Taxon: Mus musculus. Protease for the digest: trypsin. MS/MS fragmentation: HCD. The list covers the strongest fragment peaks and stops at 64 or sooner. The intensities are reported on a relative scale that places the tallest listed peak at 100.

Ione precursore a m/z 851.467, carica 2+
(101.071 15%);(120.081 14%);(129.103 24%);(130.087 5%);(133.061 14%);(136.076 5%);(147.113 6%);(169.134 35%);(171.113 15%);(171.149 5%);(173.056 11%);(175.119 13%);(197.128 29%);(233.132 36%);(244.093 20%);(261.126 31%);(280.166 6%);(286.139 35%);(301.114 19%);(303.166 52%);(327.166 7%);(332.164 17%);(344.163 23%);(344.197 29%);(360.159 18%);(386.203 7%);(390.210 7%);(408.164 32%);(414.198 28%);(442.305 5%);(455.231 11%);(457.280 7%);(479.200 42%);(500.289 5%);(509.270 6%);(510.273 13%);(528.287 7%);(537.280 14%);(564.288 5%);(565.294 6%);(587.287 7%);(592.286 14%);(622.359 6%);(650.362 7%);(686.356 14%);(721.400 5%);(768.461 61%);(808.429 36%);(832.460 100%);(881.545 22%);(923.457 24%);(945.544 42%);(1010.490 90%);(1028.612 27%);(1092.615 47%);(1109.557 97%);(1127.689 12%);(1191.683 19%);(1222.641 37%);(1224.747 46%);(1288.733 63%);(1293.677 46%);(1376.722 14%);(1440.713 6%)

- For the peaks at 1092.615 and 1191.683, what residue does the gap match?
  The peaks are 99.068 apart, matching valine (V) with residue mass 99.068.

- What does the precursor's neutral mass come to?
  The value is 1700.919 Da, the product of (m/z − 1.00728) and 2.

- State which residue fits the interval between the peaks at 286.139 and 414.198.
  The gap is 128.059, which matches glutamine (Q), residue mass 128.059.

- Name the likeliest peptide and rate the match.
  #1 LGDQPVFLPTQM[Oxidation]LVK [0.99]

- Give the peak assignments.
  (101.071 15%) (imm(Q));(120.081 14%) (imm(F));(129.103 24%) (y1-18);(130.087 5%) (y1-17);(133.061 14%) (?);(136.076 5%) (?);(147.113 6%) (y1);(169.134 35%) (?);(171.113 15%) (b2);(171.149 5%) (?);(173.056 11%) (?);(175.119 13%) (?);(197.128 29%) (?);(233.132 36%) (?);(244.093 20%) (?);(261.126 31%) (?);(280.166 6%) (?);(286.139 35%) (b3);(301.114 19%) (internal GDQ);(303.166 52%) (?);(327.166 7%) (internal PTQ);(332.164 17%) (?);(344.163 23%) (?);(344.197 29%) (internal PVF);(360.159 18%) (?);(386.203 7%) (a4);(390.210 7%) (?);(408.164 32%) (?);(414.198 28%) (b4);(442.305 5%) (y4-64);(455.231 11%) (?);(457.280 7%) (internal PVFL);(479.200 42%) (?);(500.289 5%) (?);(509.270 6%) (?);(510.273 13%) (?);(528.287 7%) (?);(537.280 14%) (?);(564.288 5%) (?);(565.294 6%) (?);(587.287 7%) (internal PTQM[Oxidation]L);(592.286 14%) (?);(622.359 6%) (?);(650.362 7%) (?);(686.356 14%) (internal PTQM[Oxidation]LV);(721.400 5%) (?);(768.461 61%) (y7-64);(808.429 36%) (?);(832.460 100%) (y7);(881.545 22%) (y8-64);(923.457 24%) (?);(945.544 42%) (y8);(1010.490 90%) (?);(1028.612 27%) (y9-64);(1092.615 47%) (y9);(1109.557 97%) (?);(1127.689 12%) (y10-64);(1191.683 19%) (y10);(1222.641 37%) (?);(1224.747 46%) (?);(1288.733 63%) (y11);(1293.677 46%) (?);(1376.722 14%) (?);(1440.713 6%) (?)

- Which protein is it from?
  Tyrosine-protein kinase receptor UFO (Axl, Q00993), residues 631 to 645.

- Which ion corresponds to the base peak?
  The peak at m/z 832.460 is y7: the last 7 residues (PTQMLVK), charge 1+.

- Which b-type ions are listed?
  b2, b3 and b4.

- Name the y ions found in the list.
  y1, y7, y8, y9, y10 and y11.